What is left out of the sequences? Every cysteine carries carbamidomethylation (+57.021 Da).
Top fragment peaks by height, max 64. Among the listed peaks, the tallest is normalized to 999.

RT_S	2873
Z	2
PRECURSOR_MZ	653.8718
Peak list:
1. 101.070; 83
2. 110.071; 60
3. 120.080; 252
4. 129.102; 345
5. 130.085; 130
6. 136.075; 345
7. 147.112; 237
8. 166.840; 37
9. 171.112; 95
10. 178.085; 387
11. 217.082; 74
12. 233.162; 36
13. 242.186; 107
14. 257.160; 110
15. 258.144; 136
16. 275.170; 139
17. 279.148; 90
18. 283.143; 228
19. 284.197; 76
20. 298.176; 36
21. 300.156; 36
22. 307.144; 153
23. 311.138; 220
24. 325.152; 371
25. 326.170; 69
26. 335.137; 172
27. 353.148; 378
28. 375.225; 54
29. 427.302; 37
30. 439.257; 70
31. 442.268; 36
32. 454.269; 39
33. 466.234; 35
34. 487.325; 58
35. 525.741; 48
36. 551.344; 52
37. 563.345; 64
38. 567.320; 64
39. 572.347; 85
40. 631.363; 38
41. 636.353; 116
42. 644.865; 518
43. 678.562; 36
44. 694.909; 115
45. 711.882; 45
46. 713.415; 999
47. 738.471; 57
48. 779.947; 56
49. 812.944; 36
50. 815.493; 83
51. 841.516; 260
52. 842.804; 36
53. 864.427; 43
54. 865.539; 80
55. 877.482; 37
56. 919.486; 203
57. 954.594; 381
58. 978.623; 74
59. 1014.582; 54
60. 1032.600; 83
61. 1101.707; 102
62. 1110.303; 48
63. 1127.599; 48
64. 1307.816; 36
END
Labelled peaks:
| m/z | ion |
|---|---|
| 147.112 | y1 |
| 275.170 | y2 |
| 487.325 | y4 |
| 713.415 | y6 |
| 841.516 | y7 |
| 954.594 | y8 |
| 551.344 | y9++ |
| 353.148 | b2 |
| 466.234 | b3 |
| 919.486 | b7 |
| 129.102 | y1-H2O |
| 130.085 | y1-NH3 |
| 257.160 | y2-H2O |
| 258.144 | y2-NH3 |
| 335.137 | b2-H2O |
| 178.085 | a1 |
| 325.152 | a2 |
| 644.865 | prec-H2O++ |
| 242.186 | internal-LK |
| 326.170 | internal-PEV |
| 439.257 | internal-PEVL |
| 101.070 | Imm-Q |
| 120.080 | Imm-F |
| 136.075 | Imm-Y |
Match: [+42.0106]-YFLKPEVLQK (99%)
Modified residues: acetylation on the N-terminus; Elemental formula: C64H99N13O16; Monoisotopic mass: 1305.7333 Da; Error: -3.2 ppm; Explained intensity: 68%; Source protein: Neutral cholesterol ester hydrolase 1 (NCEH1, Q6PIU2); Residues: 168-177; Organism: Homo sapiens

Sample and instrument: Taxonomy: Homo sapiens. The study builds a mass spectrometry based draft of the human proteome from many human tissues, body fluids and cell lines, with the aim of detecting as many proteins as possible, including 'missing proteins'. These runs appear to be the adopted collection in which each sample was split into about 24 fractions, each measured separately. Enzymatic digestion was performed using trypsin. Fragmentation used: HCD.